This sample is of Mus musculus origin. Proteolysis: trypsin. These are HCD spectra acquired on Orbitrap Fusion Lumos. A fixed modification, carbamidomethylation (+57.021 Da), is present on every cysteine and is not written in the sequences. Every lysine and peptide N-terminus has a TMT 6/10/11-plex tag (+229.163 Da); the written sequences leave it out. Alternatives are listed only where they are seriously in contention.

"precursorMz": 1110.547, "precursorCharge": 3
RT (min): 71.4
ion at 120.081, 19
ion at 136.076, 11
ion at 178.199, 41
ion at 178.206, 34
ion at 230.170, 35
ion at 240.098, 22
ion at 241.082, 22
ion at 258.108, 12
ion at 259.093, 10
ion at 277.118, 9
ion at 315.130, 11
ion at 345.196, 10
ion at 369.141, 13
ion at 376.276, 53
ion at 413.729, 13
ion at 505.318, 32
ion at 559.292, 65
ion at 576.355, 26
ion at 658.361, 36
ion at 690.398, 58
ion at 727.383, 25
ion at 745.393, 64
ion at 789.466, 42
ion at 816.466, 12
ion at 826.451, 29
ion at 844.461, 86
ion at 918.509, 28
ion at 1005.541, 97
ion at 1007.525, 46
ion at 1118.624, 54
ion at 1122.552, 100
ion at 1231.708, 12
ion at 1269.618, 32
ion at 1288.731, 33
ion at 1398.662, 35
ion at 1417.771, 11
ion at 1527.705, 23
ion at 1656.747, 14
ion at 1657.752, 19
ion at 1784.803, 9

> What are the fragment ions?
y1 +K at 376.276, y2 +E at 505.318, y3 +A at 576.355, y4 +N at 690.398, y5 +V at 789.466, y6 +E at 918.509, y7 +S at 1005.541, y8 +L at 1118.624, y9 +L at 1231.708, y10 +G at 1288.731, y11 +E at 1417.771, b1 +D at 345.196, b3 +VD at 559.292, b4 +V at 658.361, b5 +S at 745.393, b6 +V at 844.461, b7 +Y at 1007.525, b8 +D at 1122.552, b9 +F at 1269.618, b10 +E at 1398.662, b11 +E at 1527.705, b12 +E at 1656.747, b13 +Q at 1784.803, b5-18 at 727.383, b6-18 at 826.451, a6 at 816.466, internal-EQ-18 at 240.098, internal-EE-18 at 241.082, internal-EQ at 258.108, internal-EE at 259.093, internal-FE at 277.118, internal-QEG at 315.130, imm(F) at 120.081, imm(Y) at 136.076, tag ion at 230.170, b12 iso1 at 1657.752

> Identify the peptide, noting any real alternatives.
1. DVDVSVYDFEEEQQEGLLSEVNAEK	0.99

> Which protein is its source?
Transcriptional repressor CTCF (Ctcf, Q61164), residues 220 to 244.

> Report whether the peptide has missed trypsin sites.
Missed sites: 0.